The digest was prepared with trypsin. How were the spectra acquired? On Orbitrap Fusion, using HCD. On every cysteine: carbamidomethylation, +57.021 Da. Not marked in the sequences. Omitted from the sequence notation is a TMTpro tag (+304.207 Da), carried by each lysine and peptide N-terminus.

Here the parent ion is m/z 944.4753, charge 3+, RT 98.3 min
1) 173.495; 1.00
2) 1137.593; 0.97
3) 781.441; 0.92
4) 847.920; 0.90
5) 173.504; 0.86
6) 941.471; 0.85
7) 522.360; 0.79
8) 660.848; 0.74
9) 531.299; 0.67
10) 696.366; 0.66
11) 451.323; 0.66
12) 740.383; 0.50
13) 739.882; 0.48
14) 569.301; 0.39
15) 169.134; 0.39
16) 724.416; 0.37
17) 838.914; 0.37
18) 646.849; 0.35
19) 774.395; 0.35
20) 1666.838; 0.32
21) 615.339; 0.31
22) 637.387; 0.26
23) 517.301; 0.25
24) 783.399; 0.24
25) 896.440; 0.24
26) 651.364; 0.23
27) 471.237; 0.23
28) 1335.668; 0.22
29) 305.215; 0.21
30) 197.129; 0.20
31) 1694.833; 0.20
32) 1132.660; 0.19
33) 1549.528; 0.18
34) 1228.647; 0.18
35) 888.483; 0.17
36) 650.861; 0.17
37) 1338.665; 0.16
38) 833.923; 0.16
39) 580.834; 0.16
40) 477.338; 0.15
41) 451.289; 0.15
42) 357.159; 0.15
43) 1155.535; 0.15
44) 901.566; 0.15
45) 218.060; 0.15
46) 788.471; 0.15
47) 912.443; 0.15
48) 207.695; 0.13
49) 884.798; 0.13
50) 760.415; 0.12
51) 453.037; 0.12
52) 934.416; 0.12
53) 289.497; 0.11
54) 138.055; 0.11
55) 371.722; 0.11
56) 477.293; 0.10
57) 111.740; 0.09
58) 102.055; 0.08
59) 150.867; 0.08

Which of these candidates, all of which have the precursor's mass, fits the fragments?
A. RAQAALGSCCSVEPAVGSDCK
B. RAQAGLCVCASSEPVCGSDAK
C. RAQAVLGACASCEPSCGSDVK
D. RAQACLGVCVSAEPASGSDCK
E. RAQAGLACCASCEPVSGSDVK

B.

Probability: 99%
Matched peaks: imm(E) (102.055), int. PV-CO (169.134), int. PV (197.129), int. CG (218.060), cleaved tag (305.215), int. PVC (357.159), y1 (451.323), y6^2 (471.237), y2 (522.360), b7^2 (531.299), y8^2 (569.301), b8^2 (580.834), y3 (637.387), b9^2 (660.848), b10^2 (696.366), y4 (724.416), b11^2 (739.882), b11^2 M+1 (740.383), b12-H2O^2 (774.395), y5 (781.441), b12^2 (783.399), b5 (788.471), b13-H2O^2 (838.914), b13^2 (847.920), b14^2 (896.440), y6 (941.471), y8 (1137.593), b19^2 (1155.535), y10-H2O (1335.668), a13 (1666.838), b13 (1694.833)